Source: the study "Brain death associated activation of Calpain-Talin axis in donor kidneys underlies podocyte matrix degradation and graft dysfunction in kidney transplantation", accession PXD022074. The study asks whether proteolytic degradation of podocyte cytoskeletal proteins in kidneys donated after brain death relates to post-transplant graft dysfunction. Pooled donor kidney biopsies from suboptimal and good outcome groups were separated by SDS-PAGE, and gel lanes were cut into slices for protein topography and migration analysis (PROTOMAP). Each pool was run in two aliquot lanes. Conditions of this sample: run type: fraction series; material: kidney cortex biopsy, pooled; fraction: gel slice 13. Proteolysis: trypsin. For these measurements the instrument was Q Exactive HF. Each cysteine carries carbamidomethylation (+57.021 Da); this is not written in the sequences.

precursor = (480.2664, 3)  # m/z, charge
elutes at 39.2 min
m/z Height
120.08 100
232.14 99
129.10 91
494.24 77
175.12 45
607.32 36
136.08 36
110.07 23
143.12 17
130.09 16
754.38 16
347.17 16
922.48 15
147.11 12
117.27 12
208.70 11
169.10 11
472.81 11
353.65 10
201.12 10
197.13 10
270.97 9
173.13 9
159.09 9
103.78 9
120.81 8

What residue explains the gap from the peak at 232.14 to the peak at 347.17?
They sit 115.03 apart, and that matches aspartate (D) (residue mass 115.03).

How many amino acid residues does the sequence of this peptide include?
12 amino acid residues.

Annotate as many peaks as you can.
y1 at 175.12, y2 at 232.14, y3 at 347.17, y4 at 494.24, y5 at 607.32, y6 at 754.38, y8 at 922.48, internal PA at 169.10, imm(F) at 120.08

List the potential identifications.
KM[+15.9949]LKPAFIFDGR
Certainty: near certain, 99%

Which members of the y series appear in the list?
y1, y2, y3, y4, y5, y6 and y8.

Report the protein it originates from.
UDP-glucose 6-dehydrogenase (UGDH, O60701), residues 431 to 442.